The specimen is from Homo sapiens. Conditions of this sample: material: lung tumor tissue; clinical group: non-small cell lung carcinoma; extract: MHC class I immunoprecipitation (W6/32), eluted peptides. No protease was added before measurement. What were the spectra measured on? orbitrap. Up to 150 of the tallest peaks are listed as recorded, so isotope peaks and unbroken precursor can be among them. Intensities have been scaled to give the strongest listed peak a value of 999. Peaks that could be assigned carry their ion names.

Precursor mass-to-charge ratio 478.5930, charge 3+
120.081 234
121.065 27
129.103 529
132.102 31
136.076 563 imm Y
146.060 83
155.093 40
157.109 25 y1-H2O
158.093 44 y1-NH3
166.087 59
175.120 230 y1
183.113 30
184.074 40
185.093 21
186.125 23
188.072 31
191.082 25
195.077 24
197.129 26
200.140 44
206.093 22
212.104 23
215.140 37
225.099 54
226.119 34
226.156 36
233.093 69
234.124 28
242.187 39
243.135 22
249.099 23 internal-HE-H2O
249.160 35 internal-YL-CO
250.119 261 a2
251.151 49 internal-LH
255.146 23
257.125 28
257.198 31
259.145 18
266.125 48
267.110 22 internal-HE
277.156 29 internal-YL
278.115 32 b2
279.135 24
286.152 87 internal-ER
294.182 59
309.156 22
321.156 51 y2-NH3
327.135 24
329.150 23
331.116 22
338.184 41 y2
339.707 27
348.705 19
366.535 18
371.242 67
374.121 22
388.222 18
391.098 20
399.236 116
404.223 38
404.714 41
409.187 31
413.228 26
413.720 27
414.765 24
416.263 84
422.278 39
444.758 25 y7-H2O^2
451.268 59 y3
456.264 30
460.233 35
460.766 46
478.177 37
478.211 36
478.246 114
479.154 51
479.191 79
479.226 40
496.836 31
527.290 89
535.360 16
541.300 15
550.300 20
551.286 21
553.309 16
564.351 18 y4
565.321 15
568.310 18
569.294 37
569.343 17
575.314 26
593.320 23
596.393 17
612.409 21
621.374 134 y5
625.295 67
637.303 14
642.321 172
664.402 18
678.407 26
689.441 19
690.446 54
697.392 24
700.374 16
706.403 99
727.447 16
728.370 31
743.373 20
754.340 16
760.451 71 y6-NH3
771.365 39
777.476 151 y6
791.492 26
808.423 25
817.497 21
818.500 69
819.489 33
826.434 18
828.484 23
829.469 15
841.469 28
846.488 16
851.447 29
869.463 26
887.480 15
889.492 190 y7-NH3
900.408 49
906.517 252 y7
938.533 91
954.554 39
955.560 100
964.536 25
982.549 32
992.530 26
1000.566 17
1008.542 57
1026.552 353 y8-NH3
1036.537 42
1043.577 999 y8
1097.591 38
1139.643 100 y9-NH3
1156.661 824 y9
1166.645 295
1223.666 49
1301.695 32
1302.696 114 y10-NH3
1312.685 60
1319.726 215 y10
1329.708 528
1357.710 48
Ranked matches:
1. NYLHERGIIYR | very strong
PTMs: none; Formula: C65H100N20O17; Mass error: -0.3 ppm; Share of listed intensity explained: 46%; Bond coverage: 10 of 10; Source protein: Protein kinase C iota type (PRKCI, P41743); Residues: 367-377; Organism: Homo sapiens; Order taken from the database: none